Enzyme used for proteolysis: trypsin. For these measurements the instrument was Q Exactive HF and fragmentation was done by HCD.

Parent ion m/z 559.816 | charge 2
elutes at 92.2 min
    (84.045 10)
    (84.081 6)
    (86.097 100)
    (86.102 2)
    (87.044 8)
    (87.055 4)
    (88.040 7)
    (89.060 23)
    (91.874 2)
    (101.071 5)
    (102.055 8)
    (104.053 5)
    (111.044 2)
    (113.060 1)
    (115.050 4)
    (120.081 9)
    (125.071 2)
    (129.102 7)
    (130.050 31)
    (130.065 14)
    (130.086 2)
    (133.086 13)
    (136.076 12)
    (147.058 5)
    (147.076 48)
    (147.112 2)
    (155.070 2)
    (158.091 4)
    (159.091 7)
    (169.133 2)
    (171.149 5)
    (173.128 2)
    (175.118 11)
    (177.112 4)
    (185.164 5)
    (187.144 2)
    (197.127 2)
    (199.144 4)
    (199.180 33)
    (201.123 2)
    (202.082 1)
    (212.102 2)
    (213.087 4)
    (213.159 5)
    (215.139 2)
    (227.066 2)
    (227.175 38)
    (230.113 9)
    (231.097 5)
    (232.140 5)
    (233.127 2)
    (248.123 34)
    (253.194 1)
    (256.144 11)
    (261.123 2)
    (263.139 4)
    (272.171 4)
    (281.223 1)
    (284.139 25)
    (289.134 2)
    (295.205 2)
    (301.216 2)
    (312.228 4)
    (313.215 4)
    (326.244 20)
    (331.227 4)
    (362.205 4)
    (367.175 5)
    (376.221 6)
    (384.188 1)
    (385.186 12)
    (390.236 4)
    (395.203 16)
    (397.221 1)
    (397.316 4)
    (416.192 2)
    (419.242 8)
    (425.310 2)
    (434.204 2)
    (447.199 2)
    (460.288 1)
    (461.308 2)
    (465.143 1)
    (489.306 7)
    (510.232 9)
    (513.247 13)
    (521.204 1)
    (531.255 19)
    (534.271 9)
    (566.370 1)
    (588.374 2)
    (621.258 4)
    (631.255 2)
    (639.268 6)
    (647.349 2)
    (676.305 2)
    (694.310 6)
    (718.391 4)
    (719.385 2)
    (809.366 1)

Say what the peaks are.
* 147.076 = y1
* 248.123 = y2
* 434.204 = y3
* 531.255 = y4
* 227.175 = b2
* 326.244 = b3
* 425.310 = b4
* 588.374 = b5
* 130.050 = y1-NH3
* 230.113 = y2-H2O
* 231.097 = y2-NH3
* 416.192 = y3-H2O
* 513.247 = y4-H2O
* 676.305 = y5-H2O
* 199.180 = a2
* 397.316 = a4
* 171.149 = internal VV-CO
* 185.164 = internal LV-CO
* 199.144 = internal VV
* 213.159 = internal LV
* 233.127 = internal YP-CO
* 256.144 = internal PW-CO
* 261.123 = internal YP
* 263.139 = internal VY
* 284.139 = internal PW
* 312.228 = internal LVV
* 362.205 = internal VVY
* 367.175 = internal PWT-H2O
* 385.186 = internal PWT
* 447.199 = internal YPW
* 84.045 = Q-NH3 immonium
* 86.097 = L/I immonium
* 101.071 = Q immonium
* 136.076 = Y immonium
* 159.091 = W immonium

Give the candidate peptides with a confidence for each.
#1 LLVVYPWTQ - firm

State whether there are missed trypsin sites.
It has none.